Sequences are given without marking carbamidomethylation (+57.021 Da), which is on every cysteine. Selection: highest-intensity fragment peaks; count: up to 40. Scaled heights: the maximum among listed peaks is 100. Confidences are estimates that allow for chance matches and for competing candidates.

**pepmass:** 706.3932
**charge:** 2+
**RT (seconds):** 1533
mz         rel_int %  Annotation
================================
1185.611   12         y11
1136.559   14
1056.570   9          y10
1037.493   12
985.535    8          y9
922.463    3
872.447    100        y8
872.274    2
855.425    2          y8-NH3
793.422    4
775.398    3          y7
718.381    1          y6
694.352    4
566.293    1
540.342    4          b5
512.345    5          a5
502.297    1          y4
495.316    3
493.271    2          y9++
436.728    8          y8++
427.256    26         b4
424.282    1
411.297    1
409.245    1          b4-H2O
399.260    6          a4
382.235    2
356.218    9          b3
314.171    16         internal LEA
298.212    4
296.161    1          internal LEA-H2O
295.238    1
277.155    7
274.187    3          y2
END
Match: ILEALPGSEVEVR - 0.99
Chemical formula: C62H106N16O21 | Calculated mass: 1410.7718 Da | Mass error: +0.0 ppm | Bonds covered: 8 of 12 | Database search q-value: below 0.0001 | Species: Myxococcus xanthus | Order not fixed by the main ion series: S8-E9, V10-E11, V12-R13
Likely also present: YLVDEVQEVYR [z=2] - 277.155 = b2 | 566.293 = y4 | 694.352 = y5 | 793.422 = y6 | 922.463 = y7 | 1037.493 = y8 | 1136.559 = y9

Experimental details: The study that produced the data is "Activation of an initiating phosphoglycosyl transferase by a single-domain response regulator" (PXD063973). The sample analysed here came from Myxococcus xanthus DK 1622. The study asks how the phosphorylated single-domain response regulator EpsW activates exopolysaccharide biosynthesis in Myxococcus xanthus. It compares whole-cell proteomes of an epsW deletion mutant and wild type, and uses MiniTurbo proximity labelling (mTurbo-EpsW versus an sfGFP-mTurbo control) in wild type, difE and difD difG mutant backgrounds to find EpsW interaction partners. Recorded for this sample: strain: DK1622 background; material: cells. The protease used was trypsin. Instrument and fragmentation method: Orbitrap Exploris 480, HCD.